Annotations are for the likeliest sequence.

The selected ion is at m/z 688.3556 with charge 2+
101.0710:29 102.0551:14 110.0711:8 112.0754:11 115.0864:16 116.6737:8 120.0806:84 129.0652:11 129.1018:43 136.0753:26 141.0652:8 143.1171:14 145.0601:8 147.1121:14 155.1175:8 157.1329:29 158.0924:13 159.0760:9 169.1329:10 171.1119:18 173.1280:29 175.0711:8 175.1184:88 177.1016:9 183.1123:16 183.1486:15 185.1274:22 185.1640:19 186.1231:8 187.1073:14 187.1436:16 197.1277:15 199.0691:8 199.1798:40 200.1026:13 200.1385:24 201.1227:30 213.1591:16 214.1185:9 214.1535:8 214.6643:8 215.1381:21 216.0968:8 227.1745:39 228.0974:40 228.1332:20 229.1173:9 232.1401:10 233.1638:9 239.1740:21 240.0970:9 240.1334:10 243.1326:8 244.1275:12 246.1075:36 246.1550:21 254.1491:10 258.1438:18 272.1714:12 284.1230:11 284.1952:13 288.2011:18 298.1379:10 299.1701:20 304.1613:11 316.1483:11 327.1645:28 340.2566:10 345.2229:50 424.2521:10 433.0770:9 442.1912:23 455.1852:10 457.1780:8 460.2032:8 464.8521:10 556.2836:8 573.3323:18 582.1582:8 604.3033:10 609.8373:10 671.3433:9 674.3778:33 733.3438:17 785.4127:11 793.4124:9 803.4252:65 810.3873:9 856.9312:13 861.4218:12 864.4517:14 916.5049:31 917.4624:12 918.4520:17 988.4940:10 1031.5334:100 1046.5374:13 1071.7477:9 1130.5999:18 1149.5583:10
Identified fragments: 102.0551 [imm. E] | 145.0601 [b2] | 158.0924 [y1-NH3] | 175.1184 [y1] | 228.0974 [b3-H2O] | 240.1334 [internal-GTV-H2O] | 246.1075 [b3] | 258.1438 [internal-GTV] | 288.2011 [y2] | 298.1379 [internal-TVN(deam)-H2O] | 316.1483 [internal-TVN(deam)] | 327.1645 [b4-H2O] | 345.2229 [y3] | 442.1912 [b5-H2O] | 460.2032 [b5] | 573.3323 [y5] | 674.3778 [y6] | 785.4127 [y7-H2O] | 803.4252 [y7] | 916.5049 [y8] | 1031.5334 [y9] | 1130.5999 [y10]
Proposed peptides:
  SGTVN(deam)IETIDGIR, confident, 99%
Modifications: deamidation on N5; Calculated mass: 1374.6991 Da; Precursor error: -1.8 ppm; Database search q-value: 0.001

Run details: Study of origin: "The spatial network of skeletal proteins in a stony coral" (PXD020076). The origin of the sample is Stylophora pistillata. Digestion was done with trypsin. Data acquired on Q Exactive HF.